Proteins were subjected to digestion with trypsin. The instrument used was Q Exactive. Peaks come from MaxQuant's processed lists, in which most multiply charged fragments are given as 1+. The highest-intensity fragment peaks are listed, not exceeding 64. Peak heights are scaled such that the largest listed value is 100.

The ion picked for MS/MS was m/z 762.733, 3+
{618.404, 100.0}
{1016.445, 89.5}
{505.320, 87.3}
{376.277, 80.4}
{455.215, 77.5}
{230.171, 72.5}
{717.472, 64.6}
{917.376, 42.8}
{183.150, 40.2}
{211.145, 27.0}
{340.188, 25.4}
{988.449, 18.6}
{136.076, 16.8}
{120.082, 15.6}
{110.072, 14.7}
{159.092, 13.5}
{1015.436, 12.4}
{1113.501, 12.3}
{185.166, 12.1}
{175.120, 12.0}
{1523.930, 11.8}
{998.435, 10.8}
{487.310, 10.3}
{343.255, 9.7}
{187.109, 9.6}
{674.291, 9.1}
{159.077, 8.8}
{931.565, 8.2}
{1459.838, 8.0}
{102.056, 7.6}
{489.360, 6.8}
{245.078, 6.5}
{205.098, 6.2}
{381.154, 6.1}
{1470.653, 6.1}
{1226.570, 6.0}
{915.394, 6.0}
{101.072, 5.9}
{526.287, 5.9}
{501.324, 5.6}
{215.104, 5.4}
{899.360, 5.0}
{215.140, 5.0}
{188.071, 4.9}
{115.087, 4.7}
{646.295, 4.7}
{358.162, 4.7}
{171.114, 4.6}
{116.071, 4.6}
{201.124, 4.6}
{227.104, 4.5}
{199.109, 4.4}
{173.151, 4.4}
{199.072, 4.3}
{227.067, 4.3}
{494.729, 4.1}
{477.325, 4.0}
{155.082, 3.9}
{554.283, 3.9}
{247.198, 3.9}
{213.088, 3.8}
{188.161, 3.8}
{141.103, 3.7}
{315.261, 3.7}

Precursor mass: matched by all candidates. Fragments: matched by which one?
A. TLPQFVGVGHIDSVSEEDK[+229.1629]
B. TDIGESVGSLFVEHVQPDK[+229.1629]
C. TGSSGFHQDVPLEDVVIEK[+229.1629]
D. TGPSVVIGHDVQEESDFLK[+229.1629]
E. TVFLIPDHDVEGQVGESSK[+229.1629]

C = TGSSGFHQDVPLEDVVIEK[+229.1629]. Looking at matched b and y ions, we get 2 for A, 1 for B, 11 for C, 3 for D and 3 for E.

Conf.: confident, 99%
Peak identities: {"101.072": "imm. Q", "102.056": "imm. E", "110.072": "imm. H", "120.082": "imm. F", "159.077": "b2", "183.150": "PL-CO internal", "187.109": "DV-CO internal", "205.098": "GF internal", "211.145": "PL internal", "215.104": "DV internal", "227.067": "ED-H2O internal", "230.171": "tag ion", "245.078": "ED internal", "340.188": "PLE internal", "358.162": "LED internal", "376.277": "y1", "381.154": "HQD internal", "455.215": "PLED internal", "487.310": "y2-H2O", "505.320": "y2", "554.283": "PLEDV internal", "618.404": "y3", "646.295": "a7", "674.291": "b7", "717.472": "y4", "899.360": "b9-H2O", "917.376": "b9", "931.565": "y6", "988.449": "a10", "998.435": "b10-H2O", "1016.445": "b10", "1113.501": "b11", "1470.653": "b14"}